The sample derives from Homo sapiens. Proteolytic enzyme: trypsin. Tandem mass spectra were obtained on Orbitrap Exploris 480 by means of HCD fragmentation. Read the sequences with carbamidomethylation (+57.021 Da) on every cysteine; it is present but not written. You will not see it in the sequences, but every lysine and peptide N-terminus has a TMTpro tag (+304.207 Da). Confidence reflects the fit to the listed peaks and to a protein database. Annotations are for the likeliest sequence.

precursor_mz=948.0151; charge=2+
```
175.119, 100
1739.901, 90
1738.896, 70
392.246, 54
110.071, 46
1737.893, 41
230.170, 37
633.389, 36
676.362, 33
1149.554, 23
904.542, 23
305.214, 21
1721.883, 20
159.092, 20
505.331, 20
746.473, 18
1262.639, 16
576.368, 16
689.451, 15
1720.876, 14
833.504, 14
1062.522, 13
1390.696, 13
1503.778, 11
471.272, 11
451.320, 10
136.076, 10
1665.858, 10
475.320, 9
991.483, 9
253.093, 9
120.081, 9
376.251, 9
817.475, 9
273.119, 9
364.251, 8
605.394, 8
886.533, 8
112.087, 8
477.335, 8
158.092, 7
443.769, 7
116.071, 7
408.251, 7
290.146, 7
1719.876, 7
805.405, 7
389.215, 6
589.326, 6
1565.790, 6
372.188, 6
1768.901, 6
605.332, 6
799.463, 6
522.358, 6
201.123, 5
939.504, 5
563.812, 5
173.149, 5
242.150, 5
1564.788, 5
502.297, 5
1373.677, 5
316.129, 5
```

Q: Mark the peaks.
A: 175.119 y1 +R; 290.146 y2 +D; 389.215 y3 +V; 502.297 y4 +I; 589.326 y5 +S; 676.362 y6 +S; 805.405 y7 +E; 991.483 y8 +W; 1062.522 y9 +A; 1149.554 y10 +S; 1262.639 y11 +L; 1390.696 y12 +Q; 1503.778 y13 +L; 392.246 b1 +S; 505.331 b2 +L; 633.389 b3 +Q; 746.473 b4 +L; 833.504 b5 +S; 904.542 b6 +A; 158.092 y1-NH3; 273.119 y2-NH3; 372.188 y3-NH3; 1373.677 y12-NH3; 886.533 b6-H2O; 364.251 a1; 477.335 a2; 605.394 a3; 939.504 prec-NH3²⁺; 201.123 LS internal; 242.150 LQ internal; 316.129 WE internal; 112.087 R-NH3 immonium; 159.092 W immonium; 305.214 whole tag

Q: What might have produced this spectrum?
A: SLQLSAWESSIVDR
Match confidence: very high
Also possible: -